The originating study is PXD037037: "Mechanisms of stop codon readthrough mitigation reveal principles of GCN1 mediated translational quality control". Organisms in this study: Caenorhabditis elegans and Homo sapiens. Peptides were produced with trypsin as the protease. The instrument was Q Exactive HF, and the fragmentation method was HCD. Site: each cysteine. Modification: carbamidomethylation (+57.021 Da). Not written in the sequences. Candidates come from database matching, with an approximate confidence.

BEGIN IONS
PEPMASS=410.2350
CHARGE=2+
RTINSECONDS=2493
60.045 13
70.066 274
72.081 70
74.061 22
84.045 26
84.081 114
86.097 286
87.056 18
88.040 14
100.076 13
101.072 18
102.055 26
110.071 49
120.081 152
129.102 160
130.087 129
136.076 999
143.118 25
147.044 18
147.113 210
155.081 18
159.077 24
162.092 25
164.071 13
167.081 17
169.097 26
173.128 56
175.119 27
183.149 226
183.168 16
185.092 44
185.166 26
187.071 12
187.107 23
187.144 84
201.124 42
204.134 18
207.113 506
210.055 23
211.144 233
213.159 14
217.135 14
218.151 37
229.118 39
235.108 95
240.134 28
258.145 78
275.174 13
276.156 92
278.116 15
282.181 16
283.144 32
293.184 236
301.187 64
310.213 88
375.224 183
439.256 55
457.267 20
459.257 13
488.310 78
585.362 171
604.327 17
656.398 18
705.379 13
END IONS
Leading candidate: YAPIVEK
Est. probability: 99%
Modified residues: none; Elemental formula: C39H62N8O11; Calculated monoisotopic mass: 818.4538 Da; Precursor error: +2.0 ppm; Cleavages seen: 6 of 6; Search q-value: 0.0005; Residues whose order the peaks leave open: none
Annotation: y1 at 147.113; y2 at 276.156; y3 at 375.224; y4 at 488.310; y5 at 585.362; y5(2+) at 293.184; y6 at 656.398; b2 at 235.108; y1-18 at 129.102; y1-17 at 130.087; y2-18 at 258.145; a2 at 207.113; internal AP at 169.097; internal PI-28 at 183.149; internal IV-28 at 185.166; internal VE-28 at 201.124; internal PI at 211.144; internal IV at 213.159; internal VE at 229.118; internal API at 282.181; internal PIV at 310.213; internal PIVE at 439.256; imm. P at 70.066; imm. V at 72.081; imm. E-18 at 84.045; imm. K-17 at 84.081; imm. L/I at 86.097; imm. E at 102.055; imm. Y at 136.076